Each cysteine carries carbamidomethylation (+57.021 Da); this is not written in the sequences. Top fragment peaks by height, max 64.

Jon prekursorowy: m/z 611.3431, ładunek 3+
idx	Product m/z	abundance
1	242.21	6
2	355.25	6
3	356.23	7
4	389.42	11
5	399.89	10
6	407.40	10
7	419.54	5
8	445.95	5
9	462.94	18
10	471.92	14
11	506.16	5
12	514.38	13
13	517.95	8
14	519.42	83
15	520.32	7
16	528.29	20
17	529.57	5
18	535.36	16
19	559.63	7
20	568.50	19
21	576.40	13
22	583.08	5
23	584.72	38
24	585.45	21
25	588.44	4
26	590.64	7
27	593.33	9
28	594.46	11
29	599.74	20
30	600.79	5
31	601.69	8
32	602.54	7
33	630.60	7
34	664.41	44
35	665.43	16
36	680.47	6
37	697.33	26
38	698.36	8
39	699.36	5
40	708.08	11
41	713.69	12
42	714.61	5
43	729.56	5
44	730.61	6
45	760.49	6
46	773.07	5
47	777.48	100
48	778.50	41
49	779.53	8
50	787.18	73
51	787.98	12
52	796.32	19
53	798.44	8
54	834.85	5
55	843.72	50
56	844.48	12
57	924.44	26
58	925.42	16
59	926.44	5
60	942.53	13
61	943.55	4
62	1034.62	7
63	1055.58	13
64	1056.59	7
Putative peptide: LQIDNITGSILEQFLK [0.99]
Error: -0.9 ppm
Share of listed intensity explained: 70%
Observed mass: 1831.007 Da
Fragment matches: 407.40 (y3 +FLK); 535.36 (y4 +Q); 664.41 (y5 +E); 777.48 (y6 +L); 445.95 (y7(2+) +I); 1034.62 (y9 +GS); 517.95 (y9(2+)); 568.50 (y10(2+) +T); 796.32 (y14(2+)); 355.25 (b3 +LQI); 697.33 (b6 +DNI); 798.44 (b7 +T); 399.89 (b7(2+)); 942.53 (b9 +GS); 471.92 (b9(2+)); 1055.58 (b10 +I); 528.29 (b10(2+)); 584.72 (b11(2+) +L); 713.69 (b13(2+) +EQ); 787.18 (b14(2+) +F); 843.72 (b15(2+) +L); 760.49 (y6-17); 680.47 (b6-17); 462.94 (b9-18(2+)); 519.42 (b10-18(2+)); 665.43 (y5 13C); 698.36 (b6 13C); 778.50 (y6 13C); 943.55 (b9 13C); 1056.59 (b10 13C)

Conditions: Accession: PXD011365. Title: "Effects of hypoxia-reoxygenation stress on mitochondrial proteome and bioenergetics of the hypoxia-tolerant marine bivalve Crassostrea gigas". Sample organism: Magallana gigas. The sample: material: gill mitochondria; extract: phosphoprotein-enriched mitochondrial proteins. Protease for the digest: trypsin. MS2 resolution: low (0.5 m/z tolerance).